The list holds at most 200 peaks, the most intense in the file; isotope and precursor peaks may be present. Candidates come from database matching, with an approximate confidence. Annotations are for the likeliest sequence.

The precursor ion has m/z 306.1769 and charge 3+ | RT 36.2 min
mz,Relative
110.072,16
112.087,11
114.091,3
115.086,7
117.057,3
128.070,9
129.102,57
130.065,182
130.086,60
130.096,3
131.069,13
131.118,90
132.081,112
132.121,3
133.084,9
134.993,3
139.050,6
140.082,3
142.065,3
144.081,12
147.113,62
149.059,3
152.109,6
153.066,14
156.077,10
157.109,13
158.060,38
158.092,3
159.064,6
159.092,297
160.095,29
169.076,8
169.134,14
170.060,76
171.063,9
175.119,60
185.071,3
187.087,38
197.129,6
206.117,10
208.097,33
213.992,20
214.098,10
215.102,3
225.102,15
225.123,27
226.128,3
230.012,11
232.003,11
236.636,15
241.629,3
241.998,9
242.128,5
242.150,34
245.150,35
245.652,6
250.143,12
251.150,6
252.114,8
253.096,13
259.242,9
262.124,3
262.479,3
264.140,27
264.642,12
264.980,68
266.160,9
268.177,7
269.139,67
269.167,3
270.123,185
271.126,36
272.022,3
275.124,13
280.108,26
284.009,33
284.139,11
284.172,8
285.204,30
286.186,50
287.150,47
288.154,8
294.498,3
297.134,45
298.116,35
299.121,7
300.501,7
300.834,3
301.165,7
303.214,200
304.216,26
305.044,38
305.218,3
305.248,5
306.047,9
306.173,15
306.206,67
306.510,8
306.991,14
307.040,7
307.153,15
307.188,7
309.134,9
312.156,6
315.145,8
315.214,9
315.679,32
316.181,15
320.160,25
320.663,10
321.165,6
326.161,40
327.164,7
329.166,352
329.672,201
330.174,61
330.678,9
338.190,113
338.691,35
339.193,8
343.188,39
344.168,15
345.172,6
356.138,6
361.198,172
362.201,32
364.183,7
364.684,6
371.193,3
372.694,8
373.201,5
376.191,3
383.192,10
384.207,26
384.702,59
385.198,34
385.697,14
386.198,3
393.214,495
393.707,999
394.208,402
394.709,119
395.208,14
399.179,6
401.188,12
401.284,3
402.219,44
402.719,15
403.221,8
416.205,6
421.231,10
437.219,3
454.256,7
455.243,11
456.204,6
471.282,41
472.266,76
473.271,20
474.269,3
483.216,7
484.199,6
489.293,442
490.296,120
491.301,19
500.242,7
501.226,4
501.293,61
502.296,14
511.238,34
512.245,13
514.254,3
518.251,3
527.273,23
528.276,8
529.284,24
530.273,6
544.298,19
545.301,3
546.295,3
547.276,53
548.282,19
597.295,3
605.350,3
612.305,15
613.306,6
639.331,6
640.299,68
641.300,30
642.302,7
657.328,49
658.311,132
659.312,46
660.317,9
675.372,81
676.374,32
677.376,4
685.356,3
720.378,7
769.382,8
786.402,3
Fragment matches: y1 at 147.113, y2 at 303.214, y2 2+ at 152.109, y3 at 489.293, y3 2+ at 245.150, y4 at 675.372, y4 2+ at 338.190, y5 2+ at 402.219, b2 at 242.150, y1-H2O at 129.102, y1-NH3 at 130.086, y2-H2O at 285.204, y2-NH3 at 286.186, y3-H2O at 471.282, y3-NH3 at 472.266, y3-NH3 2+ at 236.636, y4-NH3 2+ at 329.672, y5-NH3 at 786.402, y5-NH3 2+ at 393.707, b2-NH3 at 225.123, parent-NH3 3+ at 300.501, int QW-CO at 287.150, int QW at 315.145, int WR at 343.188, int QWW at 501.226, int QWWR at 657.328, immonium R-NH3 at 112.087, immonium W at 159.092, immonium W M+1 at 160.095, b2-NH3 M+1 at 226.128, y3 2+ M+1 at 245.652, int QW-CO M+1 at 288.154, parent-NH3 3+ M+1 at 300.834, y2 M+1 at 304.216, y2 M+2 at 305.218, y4-NH3 2+ M+1 at 330.174, y4-NH3 2+ M+2 at 330.678, y4 2+ M+1 at 338.691, y4 2+ M+2 at 339.193, y5-NH3 2+ M+1 at 394.208, y5-NH3 2+ M+2 at 394.709, y5-NH3 2+ M+3 at 395.208, y5 2+ M+1 at 402.719, y5 2+ M+2 at 403.221, y3-NH3 M+1 at 473.271, y3-NH3 M+2 at 474.269, y3 M+1 at 490.296, y3 M+2 at 491.301, y4 M+1 at 676.374, y4 M+2 at 677.376
First choice: LQWWRK - very high
Modifications: none; Chemical formula: C45H65N13O8; Theoretical neutral mass: 915.5079 Da; Precursor mass error: +1.1 ppm; Cleavages seen: 5 of 5; Order not fixed by the main ion series: none
Probable second peptide in the scan: PVDALHHK (3+), giving b2 at 197.129, y2 at 284.172, b3 at 312.156, b4 at 383.192, y3 at 421.231, y5 at 605.350, y6 at 720.378

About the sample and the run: The analysed material came from Homo sapiens. Proteins were subjected to digestion with trypsin. Ions fragmented via HCD.